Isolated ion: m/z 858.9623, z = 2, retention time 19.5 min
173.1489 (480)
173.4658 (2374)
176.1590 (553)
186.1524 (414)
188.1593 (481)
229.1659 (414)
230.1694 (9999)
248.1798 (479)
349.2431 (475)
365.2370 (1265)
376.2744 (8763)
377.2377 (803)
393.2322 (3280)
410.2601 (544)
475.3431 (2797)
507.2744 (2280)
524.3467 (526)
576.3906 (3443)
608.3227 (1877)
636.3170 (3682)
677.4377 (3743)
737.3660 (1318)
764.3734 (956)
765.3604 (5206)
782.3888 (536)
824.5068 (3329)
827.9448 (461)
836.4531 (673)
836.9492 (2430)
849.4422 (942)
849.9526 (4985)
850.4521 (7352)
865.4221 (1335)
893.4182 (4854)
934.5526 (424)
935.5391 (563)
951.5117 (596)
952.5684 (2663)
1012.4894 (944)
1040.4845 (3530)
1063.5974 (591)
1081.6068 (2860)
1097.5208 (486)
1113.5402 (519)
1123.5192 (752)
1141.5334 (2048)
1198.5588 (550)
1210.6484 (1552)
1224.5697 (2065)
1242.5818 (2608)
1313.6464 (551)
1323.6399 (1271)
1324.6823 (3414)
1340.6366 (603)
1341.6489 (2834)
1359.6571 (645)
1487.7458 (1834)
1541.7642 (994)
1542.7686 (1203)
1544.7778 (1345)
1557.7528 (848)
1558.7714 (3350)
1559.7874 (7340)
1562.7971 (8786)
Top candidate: (+229.16)-YNEEQFTTVK(+229.16)
Probability correct: 0.99
Mods: a TMT 6/10/11-plex tag on the N-terminus and a TMT 6/10/11-plex tag on K10
Calculated monoisotopic mass: 1715.9136 Da
Mass error: -2.1 ppm
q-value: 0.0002
Protein match: F-actin-capping protein subunit alpha (CTHT_0041430, P9WF01)
Species: Chaetomium thermophilum
Fragment matches:
173.1489 (480) <none>
173.4658 (2374) <none>
176.1590 (553) <none>
186.1524 (414) <none>
188.1593 (481) <none>
229.1659 (414) <none>
230.1694 (9999) <cleaved tag>
248.1798 (479) <none>
349.2431 (475) <none>
365.2370 (1265) <a1+>
376.2744 (8763) <y1+>
377.2377 (803) <none>
393.2322 (3280) <b1+>
410.2601 (544) <none>
475.3431 (2797) <y2+>
507.2744 (2280) <b2+>
524.3467 (526) <none>
576.3906 (3443) <y3+>
608.3227 (1877) <a3+>
636.3170 (3682) <b3+>
677.4377 (3743) <y4+>
737.3660 (1318) <a4+>
764.3734 (956) <none>
765.3604 (5206) <b4+>
782.3888 (536) <none>
824.5068 (3329) <y5+>
827.9448 (461) <none>
836.4531 (673) <none>
836.9492 (2430) <none>
849.4422 (942) <none>
849.9526 (4985) <p-H2O++>
850.4521 (7352) <p-NH3++>
865.4221 (1335) <a5+>
893.4182 (4854) <b5+>
934.5526 (424) <y6-H2O+>
935.5391 (563) <y6-NH3+>
951.5117 (596) <none>
952.5684 (2663) <y6+>
1012.4894 (944) <a6+>
1040.4845 (3530) <b6+>
1063.5974 (591) <y7-H2O+>
1081.6068 (2860) <y7+>
1097.5208 (486) <none>
1113.5402 (519) <a7+>
1123.5192 (752) <b7-H2O+>
1141.5334 (2048) <b7+>
1198.5588 (550) <none>
1210.6484 (1552) <y8+>
1224.5697 (2065) <b8-H2O+>
1242.5818 (2608) <b8+>
1313.6464 (551) <a9+>
1323.6399 (1271) <b9-H2O+>
1324.6823 (3414) <y9+>
1340.6366 (603) <none>
1341.6489 (2834) <b9+>
1359.6571 (645) <none>
1487.7458 (1834) <none>
1541.7642 (994) <none>
1542.7686 (1203) <none>
1544.7778 (1345) <none>
1557.7528 (848) <none>
1558.7714 (3350) <none>
1559.7874 (7340) <none>
1562.7971 (8786) <none>

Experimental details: Species sampled: Thermochaetoides thermophila. Sample conditions: strain: CGMCC 3.17990; material: mycelium; medium: CCM medium; time: 3 days growth; temperature: 30, 50 and 55 °C mixed in one TMT set; fraction: 14. The digest was prepared with trypsin. Peptides were fragmented with HCD and the spectra were recorded on Q Exactive Plus.